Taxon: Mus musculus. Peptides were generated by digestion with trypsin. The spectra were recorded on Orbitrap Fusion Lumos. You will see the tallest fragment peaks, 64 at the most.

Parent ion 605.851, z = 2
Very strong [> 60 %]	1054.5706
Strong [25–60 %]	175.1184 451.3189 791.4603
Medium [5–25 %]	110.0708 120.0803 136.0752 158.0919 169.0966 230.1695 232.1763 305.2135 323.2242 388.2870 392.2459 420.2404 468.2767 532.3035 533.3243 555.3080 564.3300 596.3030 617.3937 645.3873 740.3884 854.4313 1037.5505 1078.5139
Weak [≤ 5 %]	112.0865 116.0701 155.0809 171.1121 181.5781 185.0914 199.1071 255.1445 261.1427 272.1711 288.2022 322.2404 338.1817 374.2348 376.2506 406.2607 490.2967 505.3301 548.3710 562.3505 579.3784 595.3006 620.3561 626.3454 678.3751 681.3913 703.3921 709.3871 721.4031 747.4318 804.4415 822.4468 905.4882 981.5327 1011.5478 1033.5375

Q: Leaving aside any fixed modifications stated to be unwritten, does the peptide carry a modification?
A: Yes, the following: a TMTpro tag on the N-terminus.

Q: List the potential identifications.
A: [+304.2071]-DISTTTIR [0.99]

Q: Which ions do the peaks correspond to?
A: 791.4603 y7 | 175.1184 y1 | 305.2135 cleaved tag | 420.2404 b1 | 392.2459 a1 | 158.0919 y1-NH3 | 533.3243 b2 | 905.4882 b6-H2O | 288.2022 y2 | 620.3561 b3 | 721.4031 b4 | 822.4468 b5 | 678.3751 y6 | 505.3301 a2 | 804.4415 b5-H2O | 112.0865 R-NH3 immonium | 703.3921 b4-H2O | 490.2967 y4

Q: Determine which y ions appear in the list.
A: y1, y2, y4, y6 and y7.

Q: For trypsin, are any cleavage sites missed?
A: Missed cleavages: none.

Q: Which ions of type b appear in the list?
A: b1, b2, b3, b4 and b5.